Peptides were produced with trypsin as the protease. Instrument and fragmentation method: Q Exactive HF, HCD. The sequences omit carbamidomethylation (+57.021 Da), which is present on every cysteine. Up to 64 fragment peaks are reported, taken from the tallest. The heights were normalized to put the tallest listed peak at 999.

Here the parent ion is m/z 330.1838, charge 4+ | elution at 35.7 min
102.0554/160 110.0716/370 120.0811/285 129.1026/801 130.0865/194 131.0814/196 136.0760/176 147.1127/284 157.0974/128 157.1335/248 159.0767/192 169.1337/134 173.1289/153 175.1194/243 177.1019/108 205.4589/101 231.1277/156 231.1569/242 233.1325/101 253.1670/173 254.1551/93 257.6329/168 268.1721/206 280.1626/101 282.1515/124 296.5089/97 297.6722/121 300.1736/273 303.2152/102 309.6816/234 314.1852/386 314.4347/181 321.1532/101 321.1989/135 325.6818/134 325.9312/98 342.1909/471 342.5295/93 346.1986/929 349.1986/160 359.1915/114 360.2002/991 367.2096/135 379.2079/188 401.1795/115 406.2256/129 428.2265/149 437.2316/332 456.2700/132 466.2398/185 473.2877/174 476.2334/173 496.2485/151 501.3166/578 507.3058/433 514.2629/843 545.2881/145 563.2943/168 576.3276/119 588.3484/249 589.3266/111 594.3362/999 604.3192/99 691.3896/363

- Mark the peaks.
  110.0716 [H immonium], 120.0811 [F immonium], 129.1026 [y1-H2O], 130.0865 [y1-NH3], 147.1127 [y1], 254.1551 [y4^2], 297.6722 [y5^2], 303.2152 [y2], 314.1852 [prec-CH4SO^4], 314.4347 [prec-CH4SO^4 iso1], 325.6818 [prec-H2O^4], 325.9312 [prec-H2O^4 iso1], 346.1986 [y6^2], 349.1986 [b3-H2O], 367.2096 [b3], 406.2256 [y10^3], 507.3058 [y4], 545.2881 [internal-PSGFR], 576.3276 [y5-H2O], 594.3362 [y5], 691.3896 [y6]

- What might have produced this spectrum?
  TKHM(+15.99)LPSGFRK
Estimated confidence: very high, 99%

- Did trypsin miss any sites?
  The chain stayed uncut after K2 and R10, which makes 2.

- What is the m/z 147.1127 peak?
  m/z 147.1127 is labelled y1, which refers to the last residue (K), charge 1+.